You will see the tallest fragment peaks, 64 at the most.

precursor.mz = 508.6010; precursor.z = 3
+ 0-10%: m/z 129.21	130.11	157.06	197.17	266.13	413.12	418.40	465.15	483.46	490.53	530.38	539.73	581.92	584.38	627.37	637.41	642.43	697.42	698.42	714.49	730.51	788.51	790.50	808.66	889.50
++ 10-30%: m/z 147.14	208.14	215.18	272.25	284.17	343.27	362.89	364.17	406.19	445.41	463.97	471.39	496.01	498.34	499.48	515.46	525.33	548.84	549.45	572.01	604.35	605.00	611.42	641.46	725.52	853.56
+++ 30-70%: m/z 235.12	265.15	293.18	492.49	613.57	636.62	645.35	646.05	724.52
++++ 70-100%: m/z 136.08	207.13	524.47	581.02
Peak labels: 272.25 is y2, 343.27 is y3, 471.39 is y4, 584.38 is y5, 641.46 is y6, 788.51 is y7, 889.50 is y8, 445.41 is y8²⁺, 496.01 is y9²⁺, 524.47 is y10²⁺, 581.02 is y11²⁺, 645.35 is y12²⁺, 235.12 is b2, 364.17 is b3, 157.06 is y1-H2O, 572.01 is y11-H2O²⁺, 207.13 is a2, 136.08 is Y immonium, 642.43 is y6 iso1
Best match: AYELGTTM[Oxidation]GLKAPR
Posterior probability: 0.99
Elemental formula: C66H110N18O21S; Error: -0.1 ppm; Cleavages seen: 11 of 13; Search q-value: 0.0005; Protein: cellulase (Ccel_1101, B8HZW0); Order not fixed by the main ion series: A1-Y2, P13-R14

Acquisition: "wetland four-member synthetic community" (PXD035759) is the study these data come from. The sample: organism: Ruminiclostridium cellulolyticum + Desulfovibrio vulgaris + Methanospirillum hungatei + Methanosaeta concilii; strain: H10 + Hildenborough + JF-1 + GP6; material: cells (quad-culture cell pellet); medium: modified VM medium with 10 g/L cellulose. The digest was prepared with trypsin. MS/MS on LTQ Orbitrap Elite, fragmentation by HCD. Fragment masses are of low resolution, good to about 0.5 m/z.